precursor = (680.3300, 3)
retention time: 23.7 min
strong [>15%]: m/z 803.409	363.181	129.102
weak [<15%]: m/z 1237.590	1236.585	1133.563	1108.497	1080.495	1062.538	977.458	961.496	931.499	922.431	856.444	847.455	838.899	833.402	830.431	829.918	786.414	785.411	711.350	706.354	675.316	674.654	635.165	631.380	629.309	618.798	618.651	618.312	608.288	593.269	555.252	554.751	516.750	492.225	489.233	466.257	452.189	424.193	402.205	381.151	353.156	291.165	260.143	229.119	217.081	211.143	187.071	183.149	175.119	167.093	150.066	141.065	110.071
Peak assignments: 175.12 -> y1; 363.18 -> y3; 492.23 -> y4; 593.27 -> y5; 706.35 -> y6; 803.41 -> y7; 402.21 -> y7^2; 931.50 -> y8; 466.26 -> y8^2; 1062.54 -> y9; 829.92 -> y15^2; 618.31 -> y17^3; 187.07 -> b2; 381.15 -> b4; 452.19 -> b5; 608.29 -> b6; 833.40 -> b8; 977.46 -> b10; 489.23 -> b10^2; 1108.50 -> b11; 554.75 -> b11^2; 1236.59 -> b12; 618.80 -> b12^2; 838.90 -> b16^2; 353.16 -> a4; 424.19 -> a5; 1080.50 -> a11; 674.65 -> precursor-17^3; 183.15 -> int. PL-28; 211.14 -> int. PL; 260.14 -> int. MK; 629.31 -> int. PQSGMK; 110.07 -> H immonium; 555.25 -> b11^2+i; 1237.59 -> b12+i
Rank 1: GEGHARPQSGMKPLTEGMR
Certainty: 90%
Calculated mass: 2037.9837 Da | Bonds covered: 13 of 18 | Protein match: Diphthine methyltransferase (DPH7, Q9BTV6) | Position in protein: 386-404 | Taxon: Homo sapiens | Measured neutral mass: 2037.968 Da

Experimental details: Source species: Homo sapiens. How were the ions fragmented? By HCD.